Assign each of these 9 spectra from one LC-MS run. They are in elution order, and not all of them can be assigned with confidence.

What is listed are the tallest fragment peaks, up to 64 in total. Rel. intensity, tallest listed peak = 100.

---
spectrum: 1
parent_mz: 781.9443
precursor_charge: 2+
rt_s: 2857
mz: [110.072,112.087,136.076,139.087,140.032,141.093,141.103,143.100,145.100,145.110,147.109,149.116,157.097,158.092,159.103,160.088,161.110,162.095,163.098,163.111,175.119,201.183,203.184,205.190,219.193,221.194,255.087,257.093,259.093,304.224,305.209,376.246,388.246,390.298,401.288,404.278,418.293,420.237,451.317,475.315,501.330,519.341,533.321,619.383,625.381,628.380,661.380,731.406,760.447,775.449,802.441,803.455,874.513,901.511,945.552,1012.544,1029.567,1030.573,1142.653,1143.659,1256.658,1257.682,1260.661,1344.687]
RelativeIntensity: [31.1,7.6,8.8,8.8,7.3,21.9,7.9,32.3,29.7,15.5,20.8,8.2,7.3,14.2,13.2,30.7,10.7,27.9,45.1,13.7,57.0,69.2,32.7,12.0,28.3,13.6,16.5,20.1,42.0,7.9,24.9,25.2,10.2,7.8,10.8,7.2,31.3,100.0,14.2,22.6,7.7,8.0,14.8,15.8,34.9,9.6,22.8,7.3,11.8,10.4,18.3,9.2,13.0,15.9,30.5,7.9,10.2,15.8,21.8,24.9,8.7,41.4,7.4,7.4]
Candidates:
1. [iTRAQ8plex]-DIQVASNEILR via the M+1 peak | confident
Interpreted peaks:
imm R-NH3	112.087
y1-NH3	158.092
y1	175.119
y3	401.288
b1	420.237
b2	533.321
b3	661.380
y6	731.406
b4	760.447
y7	802.441
y8	901.511
y9-NH3	1012.544
y9	1029.567
y9 13C	1030.573
y10	1142.653
y10 13C	1143.659

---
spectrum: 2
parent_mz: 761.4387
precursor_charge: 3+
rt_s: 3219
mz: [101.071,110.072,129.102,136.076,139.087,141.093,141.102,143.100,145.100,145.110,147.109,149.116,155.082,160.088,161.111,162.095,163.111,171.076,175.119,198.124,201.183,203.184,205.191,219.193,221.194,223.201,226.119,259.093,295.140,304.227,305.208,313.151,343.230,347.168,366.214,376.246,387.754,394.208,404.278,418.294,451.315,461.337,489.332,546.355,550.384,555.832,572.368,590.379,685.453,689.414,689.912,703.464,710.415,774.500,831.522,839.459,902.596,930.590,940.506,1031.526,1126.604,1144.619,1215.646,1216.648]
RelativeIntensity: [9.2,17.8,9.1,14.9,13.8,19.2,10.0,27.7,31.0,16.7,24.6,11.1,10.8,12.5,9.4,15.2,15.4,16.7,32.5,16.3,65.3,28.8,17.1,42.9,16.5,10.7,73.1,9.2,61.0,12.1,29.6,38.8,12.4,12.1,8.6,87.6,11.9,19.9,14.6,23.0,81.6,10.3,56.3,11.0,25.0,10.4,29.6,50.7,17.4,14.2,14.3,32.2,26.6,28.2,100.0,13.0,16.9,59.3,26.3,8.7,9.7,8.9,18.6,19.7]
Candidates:
1. [iTRAQ8plex]-AITIAGVPQSVTEC[Carbamidomethyl]VK[iTRAQ8plex] via the M+1 peak | confident
Interpreted peaks:
imm Q	101.071
internal PQ-CO	198.124
internal PQ	226.119
internal PQS-H2O	295.140
internal PQS	313.151
b1	376.246
y1	451.315
a2	461.337
b2	489.332
y2	550.384
b3-H2O	572.368
b3	590.379
b4-H2O	685.453
b4	703.464
y3	710.415
b5	774.500
b6	831.522
y4	839.459
a7	902.596
b7	930.590
y5	940.506
y7	1126.604

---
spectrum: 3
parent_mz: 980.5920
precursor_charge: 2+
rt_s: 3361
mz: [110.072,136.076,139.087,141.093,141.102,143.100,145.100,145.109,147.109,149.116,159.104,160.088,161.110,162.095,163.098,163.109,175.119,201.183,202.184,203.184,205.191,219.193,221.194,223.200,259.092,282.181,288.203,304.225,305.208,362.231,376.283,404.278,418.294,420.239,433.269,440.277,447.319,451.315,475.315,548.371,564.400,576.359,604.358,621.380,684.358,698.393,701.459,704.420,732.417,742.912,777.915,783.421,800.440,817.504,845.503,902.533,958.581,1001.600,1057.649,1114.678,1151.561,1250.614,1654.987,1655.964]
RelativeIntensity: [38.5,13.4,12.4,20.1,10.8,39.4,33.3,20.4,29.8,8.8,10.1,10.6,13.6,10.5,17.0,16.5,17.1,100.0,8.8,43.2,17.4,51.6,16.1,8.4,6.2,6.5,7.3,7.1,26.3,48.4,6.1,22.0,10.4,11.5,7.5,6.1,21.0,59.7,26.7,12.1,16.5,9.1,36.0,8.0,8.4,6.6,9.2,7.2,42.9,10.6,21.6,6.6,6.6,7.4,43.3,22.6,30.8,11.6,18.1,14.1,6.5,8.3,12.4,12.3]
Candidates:
1. [iTRAQ8plex]-GLEQLLVGGSHLK[iTRAQ8plex] via the M+1 peak | confident
Interpreted peaks:
imm H	110.072
b1	362.231
a2	447.319
y1	451.315
b2	475.315
y2	564.400
a3	576.359
b3	604.358
b11^2+	698.393
y3	701.459
a4	704.420
b4	732.417
a5	817.504
b5	845.503
y6	902.533
b6	958.581
y7	1001.600
b7	1057.649
b8	1114.678

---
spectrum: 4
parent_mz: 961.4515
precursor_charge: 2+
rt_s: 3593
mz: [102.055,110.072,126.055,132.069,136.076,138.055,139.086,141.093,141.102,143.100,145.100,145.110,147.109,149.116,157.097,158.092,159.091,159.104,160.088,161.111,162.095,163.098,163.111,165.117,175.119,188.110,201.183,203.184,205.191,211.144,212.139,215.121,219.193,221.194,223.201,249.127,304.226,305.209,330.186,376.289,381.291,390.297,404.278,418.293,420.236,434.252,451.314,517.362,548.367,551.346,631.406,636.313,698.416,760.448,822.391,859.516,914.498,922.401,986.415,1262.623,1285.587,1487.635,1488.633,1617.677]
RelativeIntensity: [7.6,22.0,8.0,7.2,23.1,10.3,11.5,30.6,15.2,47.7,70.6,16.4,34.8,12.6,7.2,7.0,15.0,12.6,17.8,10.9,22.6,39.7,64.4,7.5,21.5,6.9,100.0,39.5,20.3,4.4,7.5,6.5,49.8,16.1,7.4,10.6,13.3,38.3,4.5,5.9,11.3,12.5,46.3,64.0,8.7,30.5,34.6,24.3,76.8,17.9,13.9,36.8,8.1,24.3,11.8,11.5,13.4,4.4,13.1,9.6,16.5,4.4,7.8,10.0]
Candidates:
1. [iTRAQ8plex]-ESDWLGQSMFTC[Carbamidomethyl]R via the M+1 peak | possible
Interpreted peaks:
imm E	102.055
y1-NH3	158.092
imm W	159.091
y1	175.119
whole tag	305.209
b1	434.252
b3	636.313
b4	822.391
y8	986.415
y10	1285.587
y12	1487.635
y12 13C	1488.633

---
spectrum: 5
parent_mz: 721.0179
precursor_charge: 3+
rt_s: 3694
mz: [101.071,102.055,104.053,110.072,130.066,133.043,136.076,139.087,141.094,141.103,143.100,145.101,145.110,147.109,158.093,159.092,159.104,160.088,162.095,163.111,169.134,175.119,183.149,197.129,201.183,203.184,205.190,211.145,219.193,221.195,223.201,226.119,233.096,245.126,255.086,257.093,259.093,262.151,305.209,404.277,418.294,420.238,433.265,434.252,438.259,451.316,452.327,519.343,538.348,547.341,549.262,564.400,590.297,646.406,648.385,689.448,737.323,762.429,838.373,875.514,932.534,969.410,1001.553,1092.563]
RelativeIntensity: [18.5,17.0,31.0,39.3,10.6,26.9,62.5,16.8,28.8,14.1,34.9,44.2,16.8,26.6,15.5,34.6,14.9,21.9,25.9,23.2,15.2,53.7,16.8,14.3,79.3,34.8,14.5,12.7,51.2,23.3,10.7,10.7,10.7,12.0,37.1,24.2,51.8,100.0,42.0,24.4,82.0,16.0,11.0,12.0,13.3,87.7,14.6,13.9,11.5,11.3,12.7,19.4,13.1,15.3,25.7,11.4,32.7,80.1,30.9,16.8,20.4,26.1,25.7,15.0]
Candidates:
1. [iTRAQ8plex]-ITENIGC[Carbamidomethyl]VMTGMTADSR via the M+1 peak | confident
Interpreted peaks:
imm E	102.055
imm M	104.053
imm C(cam)	133.043
y1-NH3	158.093
y1	175.119
y2-NH3	245.126
y2	262.151
b1	418.294
b2	519.343
y5	549.262
b3	648.385
y7	737.323
b4	762.429
y8	838.373
b5	875.514
b6	932.534
y9	969.410
b7	1092.563

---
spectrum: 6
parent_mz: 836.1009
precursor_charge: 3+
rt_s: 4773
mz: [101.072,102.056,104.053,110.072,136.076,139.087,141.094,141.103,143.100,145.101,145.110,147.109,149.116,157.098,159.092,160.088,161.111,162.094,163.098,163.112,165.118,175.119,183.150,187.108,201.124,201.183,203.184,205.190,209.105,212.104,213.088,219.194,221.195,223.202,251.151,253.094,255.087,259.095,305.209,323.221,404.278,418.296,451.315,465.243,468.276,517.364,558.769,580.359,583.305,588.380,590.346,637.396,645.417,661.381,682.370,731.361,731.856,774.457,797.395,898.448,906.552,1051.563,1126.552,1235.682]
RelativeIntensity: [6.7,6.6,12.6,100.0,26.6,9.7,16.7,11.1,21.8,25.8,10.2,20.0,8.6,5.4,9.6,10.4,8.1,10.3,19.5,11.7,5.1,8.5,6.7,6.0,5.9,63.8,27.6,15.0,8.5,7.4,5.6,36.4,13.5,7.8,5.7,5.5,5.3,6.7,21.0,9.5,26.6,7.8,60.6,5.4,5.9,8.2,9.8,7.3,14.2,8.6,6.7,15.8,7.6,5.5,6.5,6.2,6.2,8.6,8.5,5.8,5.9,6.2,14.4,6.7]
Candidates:
1. [iTRAQ8plex]-YDVDTLDMVFLDHWK[iTRAQ8plex] via the M+1 peak | confident
Interpreted peaks:
imm M	104.053
imm H	110.072
imm Y	136.076
imm W	159.092
whole tag	305.209
y1	451.315
b1	468.276
b2	583.305
y2	637.396
b3	682.370
y3	774.457
b4	797.395
b5	898.448
b7	1126.552

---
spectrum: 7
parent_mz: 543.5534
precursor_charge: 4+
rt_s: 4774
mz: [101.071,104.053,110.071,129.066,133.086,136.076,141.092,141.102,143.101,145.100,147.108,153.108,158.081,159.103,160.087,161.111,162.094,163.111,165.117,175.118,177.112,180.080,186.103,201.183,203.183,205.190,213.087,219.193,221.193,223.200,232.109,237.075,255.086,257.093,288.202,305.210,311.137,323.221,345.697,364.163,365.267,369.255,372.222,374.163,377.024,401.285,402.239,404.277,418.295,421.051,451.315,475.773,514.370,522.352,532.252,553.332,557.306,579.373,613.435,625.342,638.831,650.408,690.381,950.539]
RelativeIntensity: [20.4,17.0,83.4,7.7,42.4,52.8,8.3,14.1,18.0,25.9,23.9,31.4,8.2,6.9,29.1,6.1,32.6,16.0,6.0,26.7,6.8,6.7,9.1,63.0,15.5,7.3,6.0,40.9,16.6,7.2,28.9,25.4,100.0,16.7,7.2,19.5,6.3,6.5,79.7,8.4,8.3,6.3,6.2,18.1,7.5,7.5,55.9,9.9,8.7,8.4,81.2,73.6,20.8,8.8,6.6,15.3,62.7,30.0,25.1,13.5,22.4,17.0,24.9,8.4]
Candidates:
1. [iTRAQ8plex]-TFHIFYYMIAGAK[iTRAQ8plex] via the M+1 peak | confident
Interpreted peaks:
internal AG-CO	101.071
imm M	104.053
imm H	110.071
internal AG	129.066
imm Y	136.076
whole tag	305.210
internal FY	311.137
b3^2+	345.697
b4^2+	402.239
y1	451.315
b5^2+	475.773
y2	522.352
b2	553.332
b6^2+	557.306
y3	579.373
b7^2+	638.831
y4	650.408
b3	690.381
b5	950.539

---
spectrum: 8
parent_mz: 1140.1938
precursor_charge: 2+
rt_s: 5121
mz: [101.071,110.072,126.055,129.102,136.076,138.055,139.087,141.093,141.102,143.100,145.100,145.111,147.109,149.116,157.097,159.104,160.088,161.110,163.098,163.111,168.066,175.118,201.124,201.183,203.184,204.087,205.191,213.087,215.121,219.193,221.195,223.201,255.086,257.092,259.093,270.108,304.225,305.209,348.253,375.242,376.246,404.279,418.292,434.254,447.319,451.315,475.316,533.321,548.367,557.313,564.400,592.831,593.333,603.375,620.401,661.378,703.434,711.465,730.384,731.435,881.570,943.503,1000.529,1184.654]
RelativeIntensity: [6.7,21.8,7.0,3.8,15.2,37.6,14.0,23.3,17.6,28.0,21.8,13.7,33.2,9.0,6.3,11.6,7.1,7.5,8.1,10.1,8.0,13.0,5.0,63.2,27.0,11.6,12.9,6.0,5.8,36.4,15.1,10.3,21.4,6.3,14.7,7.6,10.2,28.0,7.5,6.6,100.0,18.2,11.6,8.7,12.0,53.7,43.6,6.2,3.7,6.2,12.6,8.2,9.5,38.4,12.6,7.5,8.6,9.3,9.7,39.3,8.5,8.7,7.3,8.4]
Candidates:
1. [iTRAQ8plex]-AVQQPDGLAVLGIFLK[iTRAQ8plex] via the M+2 peak | confident
Interpreted peaks:
imm Q	101.071
internal PDG	270.108
whole tag	305.209
a1	348.253
b1	376.246
a2	447.319
y1	451.315
b2	475.316
y2	564.400
b3	603.375
a4	703.434
y3	711.465
b4	731.435
y5	881.570
b6	943.503
b7	1000.529
b9	1184.654

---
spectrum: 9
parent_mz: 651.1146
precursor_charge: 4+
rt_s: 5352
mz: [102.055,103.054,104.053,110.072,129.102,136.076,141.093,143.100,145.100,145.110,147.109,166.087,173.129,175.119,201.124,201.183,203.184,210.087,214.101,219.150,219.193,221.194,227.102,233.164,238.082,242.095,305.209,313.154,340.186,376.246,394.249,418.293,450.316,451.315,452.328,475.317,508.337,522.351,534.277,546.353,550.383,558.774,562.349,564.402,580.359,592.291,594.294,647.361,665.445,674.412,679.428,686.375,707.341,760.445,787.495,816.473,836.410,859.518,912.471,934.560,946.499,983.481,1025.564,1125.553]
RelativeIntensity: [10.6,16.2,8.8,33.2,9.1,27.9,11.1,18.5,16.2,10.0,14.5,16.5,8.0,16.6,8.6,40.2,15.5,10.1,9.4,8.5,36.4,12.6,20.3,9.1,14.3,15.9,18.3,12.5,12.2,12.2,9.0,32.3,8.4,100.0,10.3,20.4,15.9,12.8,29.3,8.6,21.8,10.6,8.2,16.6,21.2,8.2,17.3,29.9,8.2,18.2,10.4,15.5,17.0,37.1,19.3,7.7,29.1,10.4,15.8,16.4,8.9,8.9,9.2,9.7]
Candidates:
1. [iTRAQ8plex]-NDLLVAADSITNTMSSLVK[iTRAQ8plex] via the M+1 peak | probable
Interpreted peaks:
imm M	104.053
whole tag	305.209
y1	451.315
b2	534.277
y2	550.383
b3	647.361
b4	760.445
b5	859.518
y17-NH3^2+	1025.564

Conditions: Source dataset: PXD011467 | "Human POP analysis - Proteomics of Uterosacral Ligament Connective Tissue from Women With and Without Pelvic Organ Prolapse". The sample was prepared from Homo sapiens. The sample: material: uterosacral ligament connective tissue. The proteins underwent trypsin digestion. For these measurements the instrument was Q Exactive.